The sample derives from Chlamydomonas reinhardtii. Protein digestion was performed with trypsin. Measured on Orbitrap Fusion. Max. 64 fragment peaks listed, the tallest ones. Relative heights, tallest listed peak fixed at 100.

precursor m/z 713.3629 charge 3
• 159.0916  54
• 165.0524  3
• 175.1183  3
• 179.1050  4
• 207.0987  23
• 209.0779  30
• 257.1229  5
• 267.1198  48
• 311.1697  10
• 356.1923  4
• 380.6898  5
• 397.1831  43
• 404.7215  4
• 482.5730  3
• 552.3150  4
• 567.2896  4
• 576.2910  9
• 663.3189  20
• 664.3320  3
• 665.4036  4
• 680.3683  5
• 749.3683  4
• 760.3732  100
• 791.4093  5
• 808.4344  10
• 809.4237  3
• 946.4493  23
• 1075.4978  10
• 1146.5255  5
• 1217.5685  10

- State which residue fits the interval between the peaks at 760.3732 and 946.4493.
  The interval measures 186.0761 and matches tryptophan (W), residue mass 186.0793.

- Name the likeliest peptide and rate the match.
  AANPVNLQIAAEWPSWQSR
How sure: 99%
Alternative assignments: none

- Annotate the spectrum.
  159.09 → immonium W
175.12 → y1
257.12 → b3
311.17 → int. NPV
356.19 → int. NLQ
380.69 → y6^2
552.32 → int. PVNLQ
567.29 → b6
576.29 → y4
663.32 → y5
680.37 → b7
760.37 → y6
791.41 → b8-NH3
808.43 → b8
946.45 → y7
1075.50 → y8
1146.53 → y9
1217.57 → y10